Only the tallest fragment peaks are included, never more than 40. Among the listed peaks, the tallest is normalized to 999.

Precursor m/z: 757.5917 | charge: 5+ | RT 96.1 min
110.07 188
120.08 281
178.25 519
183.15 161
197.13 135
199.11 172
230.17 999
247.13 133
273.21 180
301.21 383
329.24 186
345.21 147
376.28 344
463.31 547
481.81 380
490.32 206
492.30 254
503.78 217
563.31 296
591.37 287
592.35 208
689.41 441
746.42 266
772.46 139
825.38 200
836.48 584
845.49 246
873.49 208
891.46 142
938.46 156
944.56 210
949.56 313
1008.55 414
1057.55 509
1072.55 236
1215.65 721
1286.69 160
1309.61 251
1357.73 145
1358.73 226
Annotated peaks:
376.28 y1 +K(+229.16)
463.31 y2 +S
592.35 y3 +E
689.41 y4 +P
345.21 y4(2+)
873.49 y6 +PS
329.24 b1 +(+229.16)-V
492.30 b2 +Y
591.37 b3 +V
836.48 b6 +TSG
949.56 b7 +I
110.07 immonium H
120.08 immonium F
230.17 cleaved tag
Best match: (+229.16)-VYVTSGINSSNFEITNPDYHLQTTPSPESK(+229.16)
Confidence in the match: 0.90
Modifications: a TMT 6/10/11-plex tag on the N-terminus and a TMT 6/10/11-plex tag on K30; Chemical formula: C162[13C]8H261N39[15N]2O56; Monoisotopic mass: 3782.9045 Da; Matched intensity: 42%; Bond coverage: 10 of 29; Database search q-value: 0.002; Protein's organism: Desulfitobacterium hafniense; Stretches of unproven order: T4-G6, N8-T24, P25-S26

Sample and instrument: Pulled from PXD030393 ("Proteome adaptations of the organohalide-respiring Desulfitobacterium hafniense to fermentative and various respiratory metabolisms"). The sample material stems from Desulfitobacterium hafniense DCB-2. Recorded for this sample: strain: DCB-2; material: cells; extract: OFF-Gel peptide fraction; fraction: 02. Digestion enzyme: trypsin. The instrument in this experiment was Orbitrap Fusion Lumos; ions were fragmented by HCD.